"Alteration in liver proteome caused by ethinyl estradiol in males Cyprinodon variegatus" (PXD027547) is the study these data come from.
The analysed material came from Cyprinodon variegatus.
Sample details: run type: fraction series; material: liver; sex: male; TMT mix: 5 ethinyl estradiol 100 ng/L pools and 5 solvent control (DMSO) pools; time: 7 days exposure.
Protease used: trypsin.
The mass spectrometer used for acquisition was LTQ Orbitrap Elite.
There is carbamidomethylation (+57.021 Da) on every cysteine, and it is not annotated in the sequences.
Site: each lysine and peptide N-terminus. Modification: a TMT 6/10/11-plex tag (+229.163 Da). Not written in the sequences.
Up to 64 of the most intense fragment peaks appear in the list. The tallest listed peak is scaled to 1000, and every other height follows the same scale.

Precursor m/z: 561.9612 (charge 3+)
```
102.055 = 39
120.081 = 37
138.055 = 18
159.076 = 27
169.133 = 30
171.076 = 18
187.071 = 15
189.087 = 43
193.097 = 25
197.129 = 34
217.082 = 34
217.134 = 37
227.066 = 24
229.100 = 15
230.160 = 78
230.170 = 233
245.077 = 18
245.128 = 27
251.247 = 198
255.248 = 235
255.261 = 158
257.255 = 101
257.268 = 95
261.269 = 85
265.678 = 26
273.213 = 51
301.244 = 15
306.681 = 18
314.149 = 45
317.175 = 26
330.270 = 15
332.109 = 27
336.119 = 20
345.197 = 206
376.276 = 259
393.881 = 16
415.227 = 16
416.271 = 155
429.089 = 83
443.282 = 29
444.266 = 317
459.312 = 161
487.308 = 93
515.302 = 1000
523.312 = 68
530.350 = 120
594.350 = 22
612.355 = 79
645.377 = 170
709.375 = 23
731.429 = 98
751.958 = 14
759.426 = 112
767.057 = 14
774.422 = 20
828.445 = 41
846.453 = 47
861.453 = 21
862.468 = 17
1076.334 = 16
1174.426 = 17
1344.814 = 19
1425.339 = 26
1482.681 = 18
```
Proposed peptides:
- DVAPFSEDAM[Oxidation]K (99%)
Modified residues: oxidation on M10
Chemical formula: C68[13C]8H120N14[15N]2O24S
Calculated monoisotopic mass: 1682.8591 Da
Intensity explained: 69%
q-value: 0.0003
Stretches of unproven order: none
Marked peaks: y1 at 376.276, y2 at 523.312, y3 at 594.350, y4 at 709.375, b1 at 345.197, b2 at 444.266, b3 at 515.302, b4 at 612.355, b5 at 759.426, b6 at 846.453, y2-CH4SO at 459.312, y3-CH4SO at 530.350, y4-CH4SO at 645.377, y5-CH4SO at 774.422, y6-CH4SO at 861.453, b6-H2O at 828.445, a2 at 416.271, a3 at 487.308, a5 at 731.429, int DA-CO at 159.076, int DA at 187.071, int SE-CO at 189.087, int SE at 217.082, int PF-CO at 217.134, int ED-H2O at 227.066, int ED at 245.077, int PF at 245.128, int SED at 332.109, imm. E at 102.055, imm. F at 120.081, tag ion at 230.170